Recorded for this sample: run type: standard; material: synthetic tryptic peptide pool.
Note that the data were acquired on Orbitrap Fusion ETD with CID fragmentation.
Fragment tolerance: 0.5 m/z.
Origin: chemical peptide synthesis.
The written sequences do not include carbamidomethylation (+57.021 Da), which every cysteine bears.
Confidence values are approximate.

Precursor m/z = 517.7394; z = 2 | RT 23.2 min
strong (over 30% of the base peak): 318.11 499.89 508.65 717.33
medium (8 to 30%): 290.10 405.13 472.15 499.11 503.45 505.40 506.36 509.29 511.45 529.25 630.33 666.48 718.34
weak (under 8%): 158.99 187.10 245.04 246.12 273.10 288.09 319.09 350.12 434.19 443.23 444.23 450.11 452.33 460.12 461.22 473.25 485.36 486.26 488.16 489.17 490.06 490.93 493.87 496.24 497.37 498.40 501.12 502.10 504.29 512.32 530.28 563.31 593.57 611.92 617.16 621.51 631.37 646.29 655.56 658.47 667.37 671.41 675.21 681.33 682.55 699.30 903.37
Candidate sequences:
* MWSTGPEAR - very strong
Modifications: none
Theoretical neutral mass: 1033.4651 Da
Matched intensity: 54%
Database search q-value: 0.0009
Assigned peaks: immonium W 158.99 | y(2) 246.12 | a(2) 290.10 | b(2) 318.11 | b(3) 405.13 | y(4) 472.15 | y(4) 13C 473.25 | b(4)-H2O 488.16 | precursor-H2O++ 508.65 | y(5) 529.25 | y(5) 13C 530.28 | b(5) 563.31 | y(6) 630.33 | y(6) 13C 631.37 | y(7)-H2O 699.30 | y(7) 717.33 | y(7) 13C 718.34 | y(8) 903.37